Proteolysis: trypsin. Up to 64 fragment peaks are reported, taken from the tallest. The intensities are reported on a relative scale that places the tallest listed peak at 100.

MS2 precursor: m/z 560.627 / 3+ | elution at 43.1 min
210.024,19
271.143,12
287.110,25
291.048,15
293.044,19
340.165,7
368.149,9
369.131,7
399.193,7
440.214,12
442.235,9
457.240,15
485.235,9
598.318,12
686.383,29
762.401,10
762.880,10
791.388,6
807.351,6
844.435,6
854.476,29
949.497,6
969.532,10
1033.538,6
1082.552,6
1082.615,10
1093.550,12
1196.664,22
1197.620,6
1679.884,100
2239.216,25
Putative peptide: VGNDVINNPAFHINR
Match confidence: high
Modified residues: none | Formula: C73H114N24O22 | Calculated mass: 1678.8540 Da | Cleavages seen: 6 of 14 | Neutral mass: 1678.859 Da | Order not fixed by the main ion series: V1-G2, D4-V5, P9-A10, F11-R15
Assigned peaks:
ion	m/z
b3	271.14
int(NDVI)	442.24
b5	485.24
b6	598.32
y5	686.38
y13^2	762.40
y7	854.48
y9	1082.55
p	1679.88